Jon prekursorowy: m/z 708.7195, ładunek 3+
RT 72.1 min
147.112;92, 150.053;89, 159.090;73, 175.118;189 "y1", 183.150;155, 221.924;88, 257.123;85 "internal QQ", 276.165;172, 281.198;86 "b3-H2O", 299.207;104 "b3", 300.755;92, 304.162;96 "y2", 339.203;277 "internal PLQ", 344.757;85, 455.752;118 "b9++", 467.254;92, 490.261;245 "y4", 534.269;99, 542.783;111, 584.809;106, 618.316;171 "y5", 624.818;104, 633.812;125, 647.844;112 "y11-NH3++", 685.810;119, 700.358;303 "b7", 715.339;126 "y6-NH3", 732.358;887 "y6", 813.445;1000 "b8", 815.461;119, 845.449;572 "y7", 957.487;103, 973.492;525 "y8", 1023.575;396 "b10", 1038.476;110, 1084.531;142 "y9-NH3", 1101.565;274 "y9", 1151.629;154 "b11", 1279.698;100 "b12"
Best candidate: KAVTQGDIPLQQINQSVER
Assignment confidence: high
Modified residues: none; Molecular formula: C90H154N28O31; Intensity explained: 75%; Cleavages seen: 12 of 18; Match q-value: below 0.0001; From protein: beta-N-acetylhexosaminidase (BATR1942_19470, A0ABM5M3L6); Taxon: Bacillus atrophaeus; Measured neutral mass: 2123.137 Da; Order not fixed by the main ion series: K1-V3, T4-D7, S16-V17

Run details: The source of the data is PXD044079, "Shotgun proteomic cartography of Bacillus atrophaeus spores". This sample is of Bacillus atrophaeus ATCC 9372 origin. Conditions of this sample: strain: ATCC 9372; material: spores; extract: SDS-PAGE single band, trypsin digest. The protease used was trypsin. Note that the instrument was Q Exactive HF.